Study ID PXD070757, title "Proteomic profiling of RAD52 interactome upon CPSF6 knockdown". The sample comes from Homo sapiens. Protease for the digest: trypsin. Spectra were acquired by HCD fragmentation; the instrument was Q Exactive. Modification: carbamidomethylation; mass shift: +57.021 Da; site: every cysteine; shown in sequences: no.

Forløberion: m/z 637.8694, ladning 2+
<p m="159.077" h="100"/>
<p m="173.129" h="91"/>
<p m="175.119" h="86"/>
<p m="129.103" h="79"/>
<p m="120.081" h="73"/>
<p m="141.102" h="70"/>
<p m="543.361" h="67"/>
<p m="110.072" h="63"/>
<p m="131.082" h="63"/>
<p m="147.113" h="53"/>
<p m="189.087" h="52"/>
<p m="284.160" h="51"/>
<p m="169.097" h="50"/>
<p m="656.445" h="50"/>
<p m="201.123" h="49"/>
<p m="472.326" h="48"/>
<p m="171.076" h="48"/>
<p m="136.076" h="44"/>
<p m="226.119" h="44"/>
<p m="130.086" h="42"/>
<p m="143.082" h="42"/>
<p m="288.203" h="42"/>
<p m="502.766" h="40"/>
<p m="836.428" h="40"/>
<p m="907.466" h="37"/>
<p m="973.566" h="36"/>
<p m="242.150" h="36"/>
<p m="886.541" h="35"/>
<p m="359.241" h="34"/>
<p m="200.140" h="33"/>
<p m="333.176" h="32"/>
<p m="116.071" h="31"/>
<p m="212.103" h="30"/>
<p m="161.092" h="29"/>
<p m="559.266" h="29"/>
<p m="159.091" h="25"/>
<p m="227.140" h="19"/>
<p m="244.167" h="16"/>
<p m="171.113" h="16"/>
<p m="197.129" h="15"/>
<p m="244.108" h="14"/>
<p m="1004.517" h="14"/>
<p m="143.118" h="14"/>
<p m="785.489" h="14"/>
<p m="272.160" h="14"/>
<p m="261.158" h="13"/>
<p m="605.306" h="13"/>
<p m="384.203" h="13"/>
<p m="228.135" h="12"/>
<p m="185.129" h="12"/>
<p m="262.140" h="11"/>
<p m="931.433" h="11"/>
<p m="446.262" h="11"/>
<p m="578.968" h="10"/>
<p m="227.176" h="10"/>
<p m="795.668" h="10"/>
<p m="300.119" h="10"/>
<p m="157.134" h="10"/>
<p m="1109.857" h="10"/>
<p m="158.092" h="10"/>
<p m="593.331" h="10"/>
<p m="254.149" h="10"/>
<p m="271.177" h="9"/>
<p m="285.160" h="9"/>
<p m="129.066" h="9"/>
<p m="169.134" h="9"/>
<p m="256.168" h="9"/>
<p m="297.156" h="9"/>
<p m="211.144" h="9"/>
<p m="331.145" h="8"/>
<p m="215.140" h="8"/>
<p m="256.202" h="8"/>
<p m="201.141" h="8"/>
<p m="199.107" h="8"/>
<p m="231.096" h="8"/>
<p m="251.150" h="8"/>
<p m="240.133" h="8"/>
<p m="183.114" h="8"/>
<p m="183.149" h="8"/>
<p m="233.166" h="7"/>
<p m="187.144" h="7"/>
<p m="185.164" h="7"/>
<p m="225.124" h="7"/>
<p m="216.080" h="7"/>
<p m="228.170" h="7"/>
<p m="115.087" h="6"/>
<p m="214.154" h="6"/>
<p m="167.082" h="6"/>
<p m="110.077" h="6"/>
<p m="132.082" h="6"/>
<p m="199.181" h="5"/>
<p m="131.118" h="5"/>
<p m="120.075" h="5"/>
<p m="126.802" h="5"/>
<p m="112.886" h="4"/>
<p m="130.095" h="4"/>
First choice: STISTELALALR
ID confidence: 0.99
Modified residues: none | Molecular formula: C55H99N15O19 | Theoretical neutral mass: 1273.7242 Da | Bond coverage: 10 of 11 | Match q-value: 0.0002 | Source protein: Cytosolic Fe-S cluster assembly factor NUBP2 (NUBP2, Q9Y5Y2) | Location: 29-40 | Organism: Homo sapiens | Observed mass: 1273.724 Da | Order taken from the database: S1-T2
Ion assignments:
158.092,y1-NH3
161.092,a2
171.076,b2-H2O
175.119,y1
189.087,b2
256.168,internal ALA
271.177,y2-NH3
284.160,b3-H2O
288.203,y2
359.241,y3
472.326,y4
543.361,y5
656.445,y6
785.489,y7
886.541,y8
973.566,y9